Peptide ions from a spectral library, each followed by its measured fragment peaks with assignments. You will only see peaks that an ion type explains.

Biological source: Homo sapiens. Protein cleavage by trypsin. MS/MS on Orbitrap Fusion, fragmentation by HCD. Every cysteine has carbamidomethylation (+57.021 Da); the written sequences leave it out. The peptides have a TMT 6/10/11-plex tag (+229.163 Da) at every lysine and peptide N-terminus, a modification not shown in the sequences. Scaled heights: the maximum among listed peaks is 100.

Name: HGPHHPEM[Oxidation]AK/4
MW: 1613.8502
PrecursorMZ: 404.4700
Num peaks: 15
184.12 28 b1++
230.17 100 cleaved tag
329.69 17 b4++
341.18 13 b7+++
367.23 22 b1
376.28 35 y1
398.21 29 b5++
424.25 17 b2
447.32 41 y2
511.26 10 b7++
530.35 21 y3-CH4SO
594.35 8 y3
630.37 17 a4
658.36 64 b4
756.45 10 y5-CH4SO
Probability: 99%

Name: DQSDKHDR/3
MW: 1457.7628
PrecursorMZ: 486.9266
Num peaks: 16
158.09 4 y1-NH3
175.12 100 y1
230.17 34 cleaved tag
345.20 21 b1
384.22 4 y4-NH3++
392.73 31 y4++
427.20 8 y3
473.26 5 b2
480.92 6 parent-H2O+++
481.25 13 parent-NH3+++
493.76 4 y6++
516.79 17 b5++
549.28 5 y7-NH3++
557.79 20 y7++
560.29 5 b3
675.31 30 b4
Probability: 99%

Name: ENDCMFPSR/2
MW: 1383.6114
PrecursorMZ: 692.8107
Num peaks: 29
120.08 65 immonium F
133.04 15 immonium C(cam)
157.10 9 int. PS-CO
158.09 17 y1-NH3
175.12 94 y1
185.09 22 int. PS
230.17 100 cleaved tag
245.12 24 y2-NH3
292.08 9 int. CM
331.22 27 a1
342.18 78 y3-NH3
359.21 73 b1
390.10 14 int. NDC
445.26 7 a2
473.25 17 b2
489.24 14 y4-NH3
506.27 20 y4
588.28 95 b3
637.31 14 y5
683.81 16 parent-H2O++
720.31 21 a4
748.31 99 b4
797.34 98 y6
851.36 37 a5
879.35 86 b5
912.36 12 y7
998.42 32 a6
1009.39 11 b6-NH3
1026.41 76 b6
Probability: 99%

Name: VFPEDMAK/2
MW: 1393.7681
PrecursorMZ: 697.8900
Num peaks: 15
120.08 7 immonium F
230.17 100 cleaved tag
301.24 20 a1
329.24 34 b1
342.13 4 int. PED
376.27 15 y1
447.31 7 y2
476.31 17 b2
578.35 11 y3
676.35 3 y4-NH3
693.38 8 y4
817.43 10 b5
822.43 3 y5
919.47 22 y6
1066.54 10 y7
Probability: 99%

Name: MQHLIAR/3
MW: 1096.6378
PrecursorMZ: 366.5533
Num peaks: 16
158.09 21 y1-NH3
175.12 74 y1
229.13 25 y2-NH3
230.17 100 cleaved tag
246.16 27 y2
305.15 9 b3-NH3++
313.67 11 b3++
342.21 7 y3-NH3
359.24 40 y3
361.21 52 b1
472.32 50 y4
489.27 84 b2
549.33 84 parent++
598.33 15 a3
609.39 7 y5
626.33 12 b3
Probability: 99%